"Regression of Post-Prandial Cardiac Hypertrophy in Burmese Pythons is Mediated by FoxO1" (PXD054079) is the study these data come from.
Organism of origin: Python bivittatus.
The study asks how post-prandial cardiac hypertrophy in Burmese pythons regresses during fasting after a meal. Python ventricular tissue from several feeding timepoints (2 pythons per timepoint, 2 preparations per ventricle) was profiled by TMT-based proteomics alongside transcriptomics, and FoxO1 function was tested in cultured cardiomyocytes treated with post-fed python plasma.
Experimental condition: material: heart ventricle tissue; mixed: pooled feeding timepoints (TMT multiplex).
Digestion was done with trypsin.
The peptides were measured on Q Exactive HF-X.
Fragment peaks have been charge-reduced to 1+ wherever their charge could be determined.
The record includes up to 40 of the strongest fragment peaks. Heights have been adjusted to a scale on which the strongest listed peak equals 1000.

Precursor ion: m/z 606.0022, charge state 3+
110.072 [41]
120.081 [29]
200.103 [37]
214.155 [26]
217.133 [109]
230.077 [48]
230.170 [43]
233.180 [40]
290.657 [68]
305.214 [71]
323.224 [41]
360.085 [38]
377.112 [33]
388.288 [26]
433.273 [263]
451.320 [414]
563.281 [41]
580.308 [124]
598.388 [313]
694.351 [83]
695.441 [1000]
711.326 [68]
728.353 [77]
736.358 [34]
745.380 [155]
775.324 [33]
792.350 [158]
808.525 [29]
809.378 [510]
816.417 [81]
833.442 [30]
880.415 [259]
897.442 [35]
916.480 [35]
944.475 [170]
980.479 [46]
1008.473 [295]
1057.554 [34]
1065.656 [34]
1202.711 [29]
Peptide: (tmtpro)-QM(ox)NDAQIPFK(tmtpro)
Posterior probability: 0.99
Modified residues: a TMTpro tag on the N-terminus, oxidation on M2 and a TMTpro tag on K10
Elemental formula: C68[13C]14H132N16[15N]4O23S
Theoretical neutral mass: 1814.9846 Da
Intensity explained: 84%
Bonds covered: 9 of 9
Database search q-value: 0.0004
Protein's organism: Python bivittatus
Precursor neutral mass: 1814.985 Da
Residues whose order the peaks leave open: none
Fragment annotation:
110.072 [41] = ?
120.081 [29] = immonium F
200.103 [37] = int(AQ)
214.155 [26] = ?
217.133 [109] = ?
230.077 [48] = int(ND)
230.170 [43] = ?
233.180 [40] = ?
290.657 [68] = ?
305.214 [71] = tag ion
323.224 [41] = ?
360.085 [38] = ?
377.112 [33] = int(M(ox)ND)
388.288 [26] = ?
433.273 [263] = b1
451.320 [414] = y1
563.281 [41] = b2-NH3
580.308 [124] = b2
598.388 [313] = y2
694.351 [83] = b3
695.441 [1000] = y3
711.326 [68] = ?
728.353 [77] = ?
736.358 [34] = ?
745.380 [155] = b4-CH4SO
775.324 [33] = ?
792.350 [158] = b4-NH3
808.525 [29] = y4
809.378 [510] = b4
816.417 [81] = b5-CH4SO
833.442 [30] = ?
880.415 [259] = b5
897.442 [35] = ?
916.480 [35] = ?
944.475 [170] = b6-CH4SO
980.479 [46] = a6
1008.473 [295] = b6
1057.554 [34] = b7-CH4SO
1065.656 [34] = ?
1202.711 [29] = ?